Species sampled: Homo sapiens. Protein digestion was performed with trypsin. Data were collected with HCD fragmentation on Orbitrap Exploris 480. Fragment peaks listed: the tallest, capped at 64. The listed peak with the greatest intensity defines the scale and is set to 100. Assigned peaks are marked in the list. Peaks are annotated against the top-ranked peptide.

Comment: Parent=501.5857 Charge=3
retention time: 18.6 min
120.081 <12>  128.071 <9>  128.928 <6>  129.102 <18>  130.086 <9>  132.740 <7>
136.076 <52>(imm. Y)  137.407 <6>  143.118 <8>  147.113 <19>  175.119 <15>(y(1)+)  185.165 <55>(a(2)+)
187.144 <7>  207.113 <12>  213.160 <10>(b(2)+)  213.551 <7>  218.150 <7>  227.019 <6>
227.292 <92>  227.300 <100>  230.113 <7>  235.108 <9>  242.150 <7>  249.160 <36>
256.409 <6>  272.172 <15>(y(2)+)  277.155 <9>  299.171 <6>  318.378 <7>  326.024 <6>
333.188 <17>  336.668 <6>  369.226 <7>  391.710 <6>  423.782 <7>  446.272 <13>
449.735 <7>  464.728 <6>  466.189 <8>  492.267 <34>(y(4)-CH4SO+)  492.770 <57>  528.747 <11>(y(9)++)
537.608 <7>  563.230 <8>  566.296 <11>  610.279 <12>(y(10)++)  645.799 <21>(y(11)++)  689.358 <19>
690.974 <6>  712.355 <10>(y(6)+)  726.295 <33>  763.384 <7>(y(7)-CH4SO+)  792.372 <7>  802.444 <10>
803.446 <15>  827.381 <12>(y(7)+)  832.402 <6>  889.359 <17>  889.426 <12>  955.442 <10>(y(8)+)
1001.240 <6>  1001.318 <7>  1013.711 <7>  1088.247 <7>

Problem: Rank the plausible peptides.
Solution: LVAYTQDGVM(+15.99)HPR (0.99)

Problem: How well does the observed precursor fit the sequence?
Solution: Error +0.3 ppm vs. calculated m/z 501.5855.